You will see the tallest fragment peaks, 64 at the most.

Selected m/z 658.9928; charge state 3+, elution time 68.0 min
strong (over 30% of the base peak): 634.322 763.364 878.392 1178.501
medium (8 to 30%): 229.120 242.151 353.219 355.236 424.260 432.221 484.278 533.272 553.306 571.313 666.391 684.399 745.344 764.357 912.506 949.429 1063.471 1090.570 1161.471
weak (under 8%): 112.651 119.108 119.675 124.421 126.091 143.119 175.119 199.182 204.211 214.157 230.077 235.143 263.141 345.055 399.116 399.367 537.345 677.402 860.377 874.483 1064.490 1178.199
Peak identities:
175.119 y1 +R
432.221 y3 +QE
533.272 y4 +T
634.322 y5 +T
763.364 y6 +E
878.392 y7 +D
949.429 y8 +A
1063.471 y9 +N
1178.501 y10 +D
242.151 b2 +K[+42.0106]A
355.236 b3 +L
484.278 b4 +E
571.313 b5 +S
684.399 b6 +I
912.506 b8 +ID
860.377 y7-18
1161.471 y10-17
553.306 b5-18
666.391 b6-18
143.119 a1
214.157 a2
229.120 internal ID
230.077 internal DN
126.091 K(ac)-17 immonium
Suggested sequence: K[+42.0106]ALESIIDNADETTQER
Estimated probability: 0.65
Close rivals: [+42.0106]-KALESIIDNADETTQER, 0.25
The doubt is over which residue is modified.
Measured neutral mass: 1973.957 Da

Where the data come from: Sample organism: Staphylococcus aureus. Proteins were subjected to digestion with trypsin. Instrument used: Orbitrap Fusion Lumos.